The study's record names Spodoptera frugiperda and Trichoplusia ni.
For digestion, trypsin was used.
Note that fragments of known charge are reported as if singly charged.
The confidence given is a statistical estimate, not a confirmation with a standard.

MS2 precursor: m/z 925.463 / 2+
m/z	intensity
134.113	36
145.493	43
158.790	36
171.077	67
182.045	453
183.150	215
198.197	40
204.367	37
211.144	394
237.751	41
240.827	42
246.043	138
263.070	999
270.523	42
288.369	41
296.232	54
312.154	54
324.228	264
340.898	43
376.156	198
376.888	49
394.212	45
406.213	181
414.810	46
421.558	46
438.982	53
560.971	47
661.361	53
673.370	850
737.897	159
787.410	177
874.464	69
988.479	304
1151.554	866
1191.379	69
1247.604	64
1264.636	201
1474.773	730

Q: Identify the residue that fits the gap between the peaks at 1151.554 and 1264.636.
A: They sit 113.082 apart, and that matches leucine or isoleucine (L/I) (residue mass 113.084).

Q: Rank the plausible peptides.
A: DM[Oxidation]LPLIYNSNPGLMQK, 0.99

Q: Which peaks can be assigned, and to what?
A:
ion	m/z
int(LP-CO)	183.15
int(LP)	211.14
b(2)	263.07
b(3)-CH4SO	312.15
int(LPL)	324.23
b(3)	376.16
y(3)	406.21
y(6)	673.37
y(13)++	737.90
y(7)	787.41
y(9)	988.48
y(10)	1151.55
y(11)-NH3	1247.60
y(11)	1264.64
y(13)	1474.77

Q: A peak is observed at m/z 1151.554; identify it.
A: The identity of the m/z 1151.554 peak is y(10): the last 10 residues (YNSNPGLMQK), charge 1+.

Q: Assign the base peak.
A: Ion b(2) is the peak at m/z 263.070: the first 2 residues (DM), charge 1+.